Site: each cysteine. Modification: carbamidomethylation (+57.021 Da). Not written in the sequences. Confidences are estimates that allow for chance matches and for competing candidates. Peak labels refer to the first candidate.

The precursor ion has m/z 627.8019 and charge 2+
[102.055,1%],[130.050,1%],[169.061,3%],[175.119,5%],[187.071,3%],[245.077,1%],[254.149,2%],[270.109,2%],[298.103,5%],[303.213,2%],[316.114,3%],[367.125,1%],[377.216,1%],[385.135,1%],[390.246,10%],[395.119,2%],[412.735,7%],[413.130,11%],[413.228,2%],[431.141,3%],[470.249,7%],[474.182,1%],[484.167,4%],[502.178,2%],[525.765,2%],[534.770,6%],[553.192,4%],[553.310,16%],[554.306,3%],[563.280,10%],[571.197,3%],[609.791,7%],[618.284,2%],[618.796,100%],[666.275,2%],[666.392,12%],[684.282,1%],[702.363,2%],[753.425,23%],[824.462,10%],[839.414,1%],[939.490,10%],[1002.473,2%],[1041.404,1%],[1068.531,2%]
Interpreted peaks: 175.119 -> y1 +R, 303.213 -> y2 +K, 390.246 -> y3 +S, 553.310 -> y4 +Y, 666.392 -> y5 +L, 753.425 -> y6 +S, 377.216 -> y6(2+), 824.462 -> y7 +A, 412.735 -> y7(2+), 939.490 -> y8 +D, 470.249 -> y8(2+), 1068.531 -> y9 +E, 534.770 -> y9(2+), 563.280 -> y10(2+) +G, 187.071 -> b2 +EG, 316.114 -> b3 +E, 431.141 -> b4 +D, 502.178 -> b5 +A, 525.765 -> y9-H2O(2+), 169.061 -> b2-H2O, 298.103 -> b3-H2O, 413.130 -> b4-H2O, 484.167 -> b5-H2O, 571.197 -> b6-H2O, 684.282 -> b7-H2O, 102.055 -> a1, 474.182 -> a5, 618.796 -> parent-H2O(2+), 245.077 -> internal ED
Plausible peptides:
  EGEDASLYSKR (confident, 99%)
Formula: C52H83N15O21
Monoisotopic mass: 1253.5888 Da
Precursor mass error: +0.4 ppm
Order not fixed by the main ion series: none

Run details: Recorded for this sample: run type: standard. The spectra were recorded with HCD fragmentation. These are synthetic peptides, not a digest.